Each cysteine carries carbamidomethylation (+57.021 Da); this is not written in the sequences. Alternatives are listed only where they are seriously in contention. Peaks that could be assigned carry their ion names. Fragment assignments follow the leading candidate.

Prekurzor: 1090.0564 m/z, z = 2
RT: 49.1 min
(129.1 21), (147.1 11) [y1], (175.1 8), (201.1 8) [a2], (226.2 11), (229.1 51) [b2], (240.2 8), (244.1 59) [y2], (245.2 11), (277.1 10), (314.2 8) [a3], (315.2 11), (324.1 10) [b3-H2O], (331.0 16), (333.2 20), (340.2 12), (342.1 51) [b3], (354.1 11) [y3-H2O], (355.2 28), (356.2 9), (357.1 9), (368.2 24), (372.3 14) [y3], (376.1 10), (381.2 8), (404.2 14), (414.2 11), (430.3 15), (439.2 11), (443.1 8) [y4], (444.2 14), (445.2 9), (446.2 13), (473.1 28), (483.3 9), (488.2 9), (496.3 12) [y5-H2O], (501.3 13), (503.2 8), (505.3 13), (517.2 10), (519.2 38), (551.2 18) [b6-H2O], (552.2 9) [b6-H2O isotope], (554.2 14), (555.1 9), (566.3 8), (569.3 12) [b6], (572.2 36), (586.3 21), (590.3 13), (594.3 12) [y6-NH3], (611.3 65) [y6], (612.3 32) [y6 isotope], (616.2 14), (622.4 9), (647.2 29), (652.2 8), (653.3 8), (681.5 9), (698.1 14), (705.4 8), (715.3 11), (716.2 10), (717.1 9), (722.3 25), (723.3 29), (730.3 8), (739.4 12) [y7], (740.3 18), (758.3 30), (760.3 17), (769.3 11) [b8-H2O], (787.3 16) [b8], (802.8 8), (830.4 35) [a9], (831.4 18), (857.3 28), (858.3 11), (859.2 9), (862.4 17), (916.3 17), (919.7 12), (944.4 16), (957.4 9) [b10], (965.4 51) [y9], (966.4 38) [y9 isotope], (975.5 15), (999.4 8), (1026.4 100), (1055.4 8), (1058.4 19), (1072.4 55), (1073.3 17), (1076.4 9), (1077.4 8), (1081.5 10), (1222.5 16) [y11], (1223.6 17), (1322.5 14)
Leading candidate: [Acetyl]-GEILGGM[Oxidation]AAVEQPEKPAAQPK
Assignment confidence: fairly confident
Lower-ranked matches: none found
Mods: acetylation on the N-terminus and oxidation on M7
Calculated mass: 2178.0991 Da
Error: -0.4 ppm
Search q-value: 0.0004

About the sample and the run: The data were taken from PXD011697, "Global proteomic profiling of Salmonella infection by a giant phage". The sample was taken from Salmonella phage SPN3US. Sample conditions: material: cells; medium: M9CA medium with glucose. Protease for the digest: trypsin. Spectra were acquired on Orbitrap Fusion Lumos. Low-resolution MS/MS; allow 0.5 m/z on fragment masses.